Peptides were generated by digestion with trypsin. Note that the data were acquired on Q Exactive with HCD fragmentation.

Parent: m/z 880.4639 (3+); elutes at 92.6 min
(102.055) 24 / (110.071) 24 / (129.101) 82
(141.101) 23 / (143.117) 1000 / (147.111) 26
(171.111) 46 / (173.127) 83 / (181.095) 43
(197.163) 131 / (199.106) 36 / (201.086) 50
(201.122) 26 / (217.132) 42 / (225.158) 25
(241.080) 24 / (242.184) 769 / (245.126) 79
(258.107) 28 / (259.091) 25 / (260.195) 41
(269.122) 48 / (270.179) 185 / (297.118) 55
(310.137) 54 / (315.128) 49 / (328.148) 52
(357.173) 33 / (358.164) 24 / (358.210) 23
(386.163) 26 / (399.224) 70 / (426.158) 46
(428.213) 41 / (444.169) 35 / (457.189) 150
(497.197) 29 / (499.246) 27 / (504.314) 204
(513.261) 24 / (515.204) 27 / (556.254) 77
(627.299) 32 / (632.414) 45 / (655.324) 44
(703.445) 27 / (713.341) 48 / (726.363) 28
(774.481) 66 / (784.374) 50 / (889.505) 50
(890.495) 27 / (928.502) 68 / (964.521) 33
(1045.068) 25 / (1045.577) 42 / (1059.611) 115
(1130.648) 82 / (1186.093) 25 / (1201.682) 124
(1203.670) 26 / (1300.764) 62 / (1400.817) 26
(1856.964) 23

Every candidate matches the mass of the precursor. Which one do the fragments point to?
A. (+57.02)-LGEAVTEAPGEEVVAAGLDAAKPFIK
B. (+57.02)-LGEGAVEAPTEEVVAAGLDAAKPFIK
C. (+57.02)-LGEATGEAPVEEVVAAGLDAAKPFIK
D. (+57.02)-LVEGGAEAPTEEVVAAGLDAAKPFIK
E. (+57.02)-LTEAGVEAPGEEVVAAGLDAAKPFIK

The peptide is (+57.02)-LVEGGAEAPTEEVVAAGLDAAKPFIK (D). b and y ions matched to peaks: 14 for A, 16 for B, 14 for C, 18 for D and 12 for E.

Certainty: 0.90
Assigned peaks:
* 147.111 = y1
* 260.195 = y2
* 504.314 = y4
* 632.414 = y5
* 703.445 = y6
* 774.481 = y7
* 889.505 = y8
* 1059.611 = y10
* 1130.648 = y11
* 1201.682 = y12
* 1300.764 = y13
* 928.502 = y18(2+)
* 171.111 = b1
* 270.179 = b2
* 399.224 = b3
* 513.261 = b5
* 713.341 = b7
* 784.374 = b8
* 129.101 = y1-H2O
* 143.117 = a1
* 242.184 = a2
* 181.095 = internal PT-H2O
* 199.106 = internal PT
* 201.086 = internal AE
* 217.132 = internal PF-CO
* 241.080 = internal EE-H2O
* 245.126 = internal PF
* 258.107 = internal GAE
* 259.091 = internal EE
* 310.137 = internal PTE-H2O
* 315.128 = internal EGGA
* 328.148 = internal PTE
* 357.173 = internal AGLD
* 358.210 = internal PFI
* 457.189 = internal PTEE
* 556.254 = internal PTEEV
* 655.324 = internal PTEEVV
* 102.055 = immonium E